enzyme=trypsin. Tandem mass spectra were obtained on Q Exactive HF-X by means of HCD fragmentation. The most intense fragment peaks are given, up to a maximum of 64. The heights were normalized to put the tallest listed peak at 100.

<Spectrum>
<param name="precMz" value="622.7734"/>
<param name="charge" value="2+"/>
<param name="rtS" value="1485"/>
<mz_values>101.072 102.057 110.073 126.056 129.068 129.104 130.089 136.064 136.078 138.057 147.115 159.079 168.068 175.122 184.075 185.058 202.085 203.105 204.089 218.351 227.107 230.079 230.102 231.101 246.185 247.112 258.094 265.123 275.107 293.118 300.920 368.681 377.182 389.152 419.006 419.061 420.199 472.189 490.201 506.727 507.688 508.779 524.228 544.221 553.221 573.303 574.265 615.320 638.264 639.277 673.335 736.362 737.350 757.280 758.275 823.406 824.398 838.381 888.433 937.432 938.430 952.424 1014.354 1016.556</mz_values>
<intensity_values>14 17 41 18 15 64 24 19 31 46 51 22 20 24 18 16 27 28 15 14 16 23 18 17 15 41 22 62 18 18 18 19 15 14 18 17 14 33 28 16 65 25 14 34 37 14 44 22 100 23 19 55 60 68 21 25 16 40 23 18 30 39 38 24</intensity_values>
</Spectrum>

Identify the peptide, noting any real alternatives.
  EYNTVNM[Oxidation]SDR, probability 99%

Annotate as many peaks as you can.
175.122: y1 | 377.182: y3 | 524.228: y4 | 638.264: y5 | 838.381: y7 | 952.424: y8 | 293.118: b2 | 574.265: y5-64 | 673.335: y6-64 | 888.433: y8-64 | 275.107: b2-18 | 389.152: b3-18 | 490.201: b4-18 | 102.057: a1 | 265.123: a2 | 136.078: Imm-Y

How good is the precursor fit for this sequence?
The error is +14.7 ppm relative to the theoretical m/z of 622.7642.

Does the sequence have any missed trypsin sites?
No.